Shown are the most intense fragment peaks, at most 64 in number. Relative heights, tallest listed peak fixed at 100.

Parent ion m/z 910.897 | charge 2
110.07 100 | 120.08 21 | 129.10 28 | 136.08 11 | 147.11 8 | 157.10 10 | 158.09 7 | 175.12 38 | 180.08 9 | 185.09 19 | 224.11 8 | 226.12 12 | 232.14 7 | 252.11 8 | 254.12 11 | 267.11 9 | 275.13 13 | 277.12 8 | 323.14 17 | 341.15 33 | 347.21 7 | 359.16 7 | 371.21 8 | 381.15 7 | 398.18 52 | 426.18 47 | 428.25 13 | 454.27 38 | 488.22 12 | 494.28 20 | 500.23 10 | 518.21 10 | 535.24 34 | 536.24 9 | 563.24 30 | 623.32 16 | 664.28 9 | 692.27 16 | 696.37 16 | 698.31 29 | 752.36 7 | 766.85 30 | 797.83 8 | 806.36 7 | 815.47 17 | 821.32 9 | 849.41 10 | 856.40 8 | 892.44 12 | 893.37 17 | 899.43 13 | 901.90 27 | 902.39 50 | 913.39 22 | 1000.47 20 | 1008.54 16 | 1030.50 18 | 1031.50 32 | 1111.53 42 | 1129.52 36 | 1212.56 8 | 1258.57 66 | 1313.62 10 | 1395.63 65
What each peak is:
175.12 y1 +R
347.21 y3 +TA
494.28 y4 +F
623.32 y5 +E
752.36 y6 +E
899.43 y7 +F
1000.47 y8 +T
1129.52 y9 +E
1258.57 y10 +E
1395.63 y11 +H
698.31 y11++
766.85 y12++ +H
426.18 b4
563.24 b5 +H
821.32 b7 +EE
158.09 y1-NH3
398.18 a4
535.24 a5
901.90 prec-H2O++
902.39 prec-NH3++
224.11 internal-NH-CO
252.11 internal-NH
267.11 internal-HE
275.13 internal-HH
277.12 internal-FE
518.21 internal-NHHE
110.07 imm. H
120.08 imm. F
Top candidate: SSNHHEETFEEFTAR
Chance of being right: 99%
Other contenders: none in contention
Molecular formula: C77H109N23O29; Intensity explained: 59%; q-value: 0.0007; Source protein: Cytochrome c oxidase subunit 6, mitochondrial (COX6, A0A1D8PH08); Observed mass: 1819.779 Da; Specificity: one end was not made by the enzyme; Residues the ladder does not order: S1-N3, T13-A14

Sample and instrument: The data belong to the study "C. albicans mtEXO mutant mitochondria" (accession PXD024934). Species sampled: Candida albicans. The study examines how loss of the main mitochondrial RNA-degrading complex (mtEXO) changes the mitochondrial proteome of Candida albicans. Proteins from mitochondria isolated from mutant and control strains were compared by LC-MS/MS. Sample conditions: material: isolated mitochondria; extract: FASP trypsin digest. The proteins had been digested by trypsin. Run on LTQ Orbitrap Elite, fragmented with HCD.